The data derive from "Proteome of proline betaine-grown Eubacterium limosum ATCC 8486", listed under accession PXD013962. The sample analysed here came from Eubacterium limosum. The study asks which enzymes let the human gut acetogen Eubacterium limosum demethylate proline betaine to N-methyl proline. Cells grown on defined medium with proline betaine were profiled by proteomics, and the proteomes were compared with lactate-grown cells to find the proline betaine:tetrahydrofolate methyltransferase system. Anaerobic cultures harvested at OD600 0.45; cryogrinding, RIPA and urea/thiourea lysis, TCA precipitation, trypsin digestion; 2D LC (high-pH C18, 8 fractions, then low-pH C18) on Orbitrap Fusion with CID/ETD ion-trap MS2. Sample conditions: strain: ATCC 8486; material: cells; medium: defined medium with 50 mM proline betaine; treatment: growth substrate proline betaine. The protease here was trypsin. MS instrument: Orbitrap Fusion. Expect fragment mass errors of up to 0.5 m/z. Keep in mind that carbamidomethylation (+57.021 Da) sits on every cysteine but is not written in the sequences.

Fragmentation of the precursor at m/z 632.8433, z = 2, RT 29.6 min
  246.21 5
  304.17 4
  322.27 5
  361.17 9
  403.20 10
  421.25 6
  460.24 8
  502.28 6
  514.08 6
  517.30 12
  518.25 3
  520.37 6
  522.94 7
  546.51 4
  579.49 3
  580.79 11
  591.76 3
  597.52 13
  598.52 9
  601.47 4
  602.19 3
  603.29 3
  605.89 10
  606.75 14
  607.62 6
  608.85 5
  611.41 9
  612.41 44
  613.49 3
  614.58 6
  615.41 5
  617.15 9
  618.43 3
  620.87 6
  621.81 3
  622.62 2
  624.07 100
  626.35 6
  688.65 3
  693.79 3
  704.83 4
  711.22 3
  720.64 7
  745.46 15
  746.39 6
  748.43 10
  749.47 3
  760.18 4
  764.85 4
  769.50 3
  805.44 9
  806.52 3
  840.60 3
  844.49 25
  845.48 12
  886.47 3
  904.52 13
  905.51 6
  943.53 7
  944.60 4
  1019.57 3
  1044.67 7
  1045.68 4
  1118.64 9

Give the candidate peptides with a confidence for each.
GYTVVDLGVDVK
Reliability: 0.99
Close rivals: n/a

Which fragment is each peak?
y2+ 246.21
y3+ 361.17
y4+ 460.24
y5+ 517.30
y7+ 745.46
y8+ 844.49
y9+ 943.53
y10+ 1044.67
y10++ 522.94
b3+ 322.27
b4+ 421.25
b5+ 520.37
b7+ 748.43
b8+ 805.44
b9+ 904.52
b10+ 1019.57
b11+ 1118.64
y6-H2O+ 612.41
b3-H2O+ 304.17
b4-H2O+ 403.20
b5-H2O+ 502.28
b9-H2O+ 886.47
p-H2O++ 624.07
y5+ iso1 518.25
y6-H2O+ iso1 613.49
y7+ iso1 746.39
b7+ iso1 749.47
b8+ iso1 806.52
y8+ iso1 845.48
b9+ iso1 905.51
y9+ iso1 944.60
y10+ iso1 1045.68

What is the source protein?
Methyltransferase (B2M23_16855, A0AAC9QX04), residues 116 to 127 (other genes whose proteins hold it: 2).

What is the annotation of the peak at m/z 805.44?
It is b8+ at m/z 805.44: the first 8 residues (GYTVVDLG), charge 1+.

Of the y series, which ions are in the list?
y2, y3, y4, y5, y7, y8, y9 and y10.

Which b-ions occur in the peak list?
b3, b4, b5, b7, b8, b9, b10 and b11.